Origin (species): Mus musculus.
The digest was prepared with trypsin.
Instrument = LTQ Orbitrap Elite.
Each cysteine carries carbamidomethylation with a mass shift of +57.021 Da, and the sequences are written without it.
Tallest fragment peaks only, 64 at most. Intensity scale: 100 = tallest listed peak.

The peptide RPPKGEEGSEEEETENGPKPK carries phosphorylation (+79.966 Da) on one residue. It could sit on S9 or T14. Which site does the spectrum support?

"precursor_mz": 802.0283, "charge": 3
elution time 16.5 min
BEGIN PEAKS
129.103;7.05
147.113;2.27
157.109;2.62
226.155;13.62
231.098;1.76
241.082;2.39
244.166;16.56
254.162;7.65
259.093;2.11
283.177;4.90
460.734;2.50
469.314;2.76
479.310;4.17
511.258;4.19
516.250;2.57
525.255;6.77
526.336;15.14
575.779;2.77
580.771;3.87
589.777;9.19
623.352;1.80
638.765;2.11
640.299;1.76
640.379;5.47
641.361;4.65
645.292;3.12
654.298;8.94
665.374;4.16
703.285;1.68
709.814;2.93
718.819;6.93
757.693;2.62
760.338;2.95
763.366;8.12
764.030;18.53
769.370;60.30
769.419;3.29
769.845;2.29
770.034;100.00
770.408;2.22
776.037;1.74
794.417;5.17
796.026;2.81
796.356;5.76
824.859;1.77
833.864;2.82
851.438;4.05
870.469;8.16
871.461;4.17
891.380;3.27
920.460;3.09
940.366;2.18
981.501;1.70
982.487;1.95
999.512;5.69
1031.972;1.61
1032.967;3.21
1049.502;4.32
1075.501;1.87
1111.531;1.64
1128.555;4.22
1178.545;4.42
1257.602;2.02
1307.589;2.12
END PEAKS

Result: site S9, RPPKGEEGS(ph)EEEETENGPKPK. Ion evidence (y8 at 870.469, y9 at 999.512 and y10 at 1128.555) fits S9, not T14.

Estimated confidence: very strong, 99%
Assigned peaks:
147.113 y1
244.166 y2
469.314 y4
526.336 y5
640.379 y6
769.419 y7
870.469 y8
999.512 y9
1128.555 y10
1257.602 y11
254.162 b2
479.310 b4
665.374 b6
794.417 b7
851.438 b8
638.765 b11(2+)
703.285 b12(2+)
129.103 y1-18
226.155 y2-18
623.352 y6-17
981.501 y9-18
982.487 y9-17
1111.531 y10-17
1075.501 y20-98(2+)
920.460 b9-98
460.734 b9-98(2+)
1049.502 b10-98
525.255 b10-98(2+)
1178.545 b11-98
589.777 b11-98(2+)
1307.589 b12-98
654.298 b12-98(2+)
718.819 b13-98(2+)
833.864 b15-98(2+)
1031.972 b19-98(2+)
769.370 p-98(3+)
796.026 p-18(3+)
796.356 p-17(3+)
231.098 int(ET)
241.082 int(EE-18)
259.093 int(EE)
283.177 int(PKG)